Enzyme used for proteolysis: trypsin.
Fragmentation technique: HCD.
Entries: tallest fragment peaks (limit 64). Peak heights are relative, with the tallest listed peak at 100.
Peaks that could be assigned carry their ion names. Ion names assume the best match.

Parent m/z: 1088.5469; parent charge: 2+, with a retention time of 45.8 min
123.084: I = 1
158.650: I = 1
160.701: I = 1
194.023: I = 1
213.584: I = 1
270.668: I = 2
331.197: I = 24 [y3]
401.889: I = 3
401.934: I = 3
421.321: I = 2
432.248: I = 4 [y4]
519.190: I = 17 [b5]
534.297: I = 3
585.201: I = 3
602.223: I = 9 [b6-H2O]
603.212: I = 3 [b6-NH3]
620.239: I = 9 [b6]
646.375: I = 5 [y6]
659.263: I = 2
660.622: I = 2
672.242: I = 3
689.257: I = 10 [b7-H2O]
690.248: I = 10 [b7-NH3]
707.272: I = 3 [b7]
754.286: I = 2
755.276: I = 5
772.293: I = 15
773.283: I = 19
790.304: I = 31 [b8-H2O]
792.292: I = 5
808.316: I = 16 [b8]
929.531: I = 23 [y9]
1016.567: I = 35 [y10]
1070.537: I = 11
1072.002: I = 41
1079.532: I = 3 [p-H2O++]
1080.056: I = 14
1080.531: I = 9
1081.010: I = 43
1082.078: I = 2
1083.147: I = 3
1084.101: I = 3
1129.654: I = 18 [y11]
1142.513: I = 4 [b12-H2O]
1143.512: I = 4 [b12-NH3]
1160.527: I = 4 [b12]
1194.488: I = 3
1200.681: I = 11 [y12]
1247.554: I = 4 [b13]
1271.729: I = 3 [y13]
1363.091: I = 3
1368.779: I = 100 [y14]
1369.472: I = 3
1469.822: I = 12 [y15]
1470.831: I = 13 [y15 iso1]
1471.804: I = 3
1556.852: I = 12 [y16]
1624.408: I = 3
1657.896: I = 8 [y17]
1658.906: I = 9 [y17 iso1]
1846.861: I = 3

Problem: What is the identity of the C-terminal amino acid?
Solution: The residue is lysine (K).

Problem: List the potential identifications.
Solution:
  DSMNATSTPAALSPSVLTTPSK (prob. 99%)

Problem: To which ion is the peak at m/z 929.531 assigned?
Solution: m/z 929.531 = y9; the last 9 residues (PSVLTTPSK), charge 1+.

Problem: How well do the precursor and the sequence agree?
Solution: theoretical_mz=1088.5437; error=+2.9 ppm.

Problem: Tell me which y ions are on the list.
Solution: y3, y4, y6, y9, y10, y11, y12, y13, y14, y15, y16 and y17.

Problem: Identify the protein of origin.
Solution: Protein HIRA (HIRA, P54198), residues 537 to 558.